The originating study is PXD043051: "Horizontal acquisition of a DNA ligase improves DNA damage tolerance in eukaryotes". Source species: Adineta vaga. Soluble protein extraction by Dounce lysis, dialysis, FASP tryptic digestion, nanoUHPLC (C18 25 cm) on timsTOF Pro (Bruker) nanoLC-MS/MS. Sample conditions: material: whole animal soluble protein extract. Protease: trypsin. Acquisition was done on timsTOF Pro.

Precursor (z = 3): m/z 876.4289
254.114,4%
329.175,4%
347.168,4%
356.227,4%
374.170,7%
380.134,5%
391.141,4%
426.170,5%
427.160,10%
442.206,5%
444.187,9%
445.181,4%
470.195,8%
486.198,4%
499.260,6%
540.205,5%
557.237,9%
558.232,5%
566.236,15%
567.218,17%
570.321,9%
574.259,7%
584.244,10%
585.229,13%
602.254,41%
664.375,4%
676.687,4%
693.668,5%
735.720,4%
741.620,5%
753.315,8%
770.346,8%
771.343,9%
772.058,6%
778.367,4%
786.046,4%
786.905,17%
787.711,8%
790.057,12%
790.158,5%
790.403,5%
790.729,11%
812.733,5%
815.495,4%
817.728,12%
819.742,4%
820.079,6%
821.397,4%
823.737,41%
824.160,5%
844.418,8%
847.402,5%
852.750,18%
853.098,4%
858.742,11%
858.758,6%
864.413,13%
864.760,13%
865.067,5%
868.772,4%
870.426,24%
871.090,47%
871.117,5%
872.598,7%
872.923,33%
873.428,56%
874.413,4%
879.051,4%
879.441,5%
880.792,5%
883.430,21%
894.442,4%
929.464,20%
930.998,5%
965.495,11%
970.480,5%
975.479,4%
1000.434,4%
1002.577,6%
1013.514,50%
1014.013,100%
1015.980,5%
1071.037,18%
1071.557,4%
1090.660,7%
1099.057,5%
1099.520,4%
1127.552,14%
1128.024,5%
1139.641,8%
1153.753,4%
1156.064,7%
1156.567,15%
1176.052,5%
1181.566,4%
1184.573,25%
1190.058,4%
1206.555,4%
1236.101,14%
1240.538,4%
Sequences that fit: {"ASTGGGGNPAIGDNMSTHTSHYILIR": "90%"}
Mods: none
Formula: C110H175N35O38S
Calculated mass: 2626.2558 Da
Share of listed intensity explained: 57%
Cleavages seen: 13 of 25
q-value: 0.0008
Neutral mass: 2626.265 Da
Cleavage: one end was not made by the enzyme
Order taken from the database: G7-N8, P9-A10, N14-T17, T19-R26
Interpreted peaks: 1014.013 = y18++ isotope, 873.428 = y15++ isotope, 1013.514 = y18++, 602.254 = b8, 823.737 = y24+++, 872.923 = y15++, 1184.573 = y23++, 870.426 = p-H2O+++, 883.430 = b11, 929.464 = y16++, 852.750 = y25+++, 786.905 = y13++, 1156.567 = y22++ isotope, 1127.552 = y21++, 585.229 = b8-NH3, 864.413 = y15-NH3++, 790.057 = y23+++, 584.244 = b8-H2O, 570.321 = y9++, 844.418 = y14++, 753.315 = b10-NH3, 770.346 = b10, 470.195 = b7-H2O, 1139.641 = y9, 574.259 = a8, 1156.064 = y22++, 374.170 = b5, 1002.577 = y8, 1176.052 = y23-NH3++, 1099.057 = y20++